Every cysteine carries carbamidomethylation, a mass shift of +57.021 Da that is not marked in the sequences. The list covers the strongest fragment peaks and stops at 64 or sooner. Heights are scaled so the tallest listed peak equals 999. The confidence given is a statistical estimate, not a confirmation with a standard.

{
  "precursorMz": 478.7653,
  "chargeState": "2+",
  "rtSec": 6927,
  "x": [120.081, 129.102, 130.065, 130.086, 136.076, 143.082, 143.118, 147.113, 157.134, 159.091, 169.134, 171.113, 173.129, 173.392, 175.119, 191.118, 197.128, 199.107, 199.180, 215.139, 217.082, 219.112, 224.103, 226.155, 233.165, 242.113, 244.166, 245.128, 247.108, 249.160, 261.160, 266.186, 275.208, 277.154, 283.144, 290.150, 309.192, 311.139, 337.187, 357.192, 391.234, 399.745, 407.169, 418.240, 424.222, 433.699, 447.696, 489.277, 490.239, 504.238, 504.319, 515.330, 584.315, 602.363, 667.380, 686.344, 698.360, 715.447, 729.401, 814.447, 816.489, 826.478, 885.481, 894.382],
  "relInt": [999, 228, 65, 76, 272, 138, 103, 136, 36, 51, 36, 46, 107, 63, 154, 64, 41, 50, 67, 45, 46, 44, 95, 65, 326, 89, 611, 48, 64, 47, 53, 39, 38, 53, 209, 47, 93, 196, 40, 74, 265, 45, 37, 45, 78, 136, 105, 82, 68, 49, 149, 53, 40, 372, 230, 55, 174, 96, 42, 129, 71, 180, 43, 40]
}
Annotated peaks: 147.113 [y1]; 244.166 [y2]; 391.234 [y3]; 504.319 [y4]; 667.380 [y5]; 814.447 [y6]; 885.481 [y7]; 143.082 [b2]; 290.150 [b3]; 129.102 [y1-H2O]; 130.086 [y1-NH3]; 226.155 [y2-H2O]; 191.118 [AF-CO internal]; 219.112 [AF internal]; 233.165 [IF-CO internal]; 245.128 [FP internal]; 249.160 [YI-CO internal]; 261.160 [IF internal]; 277.154 [YI internal]; 283.144 [FY-CO internal]; 311.139 [FY internal]; 424.222 [FYI internal]; 120.081 [imm(F)]; 136.076 [imm(Y)]
Candidate peptides:
* AAFYIFPK | very high, 99%
Molecular formula: C50H69N9O10
Explained intensity: 59%
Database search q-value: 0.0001
Stretches of unproven order: none

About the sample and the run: Conditions of this sample: organism: human gut microbiota; material: fecal microbes (stool). The peptides come from proteins digested with trypsin. Fragmentation by HCD; spectra measured on Orbitrap Fusion.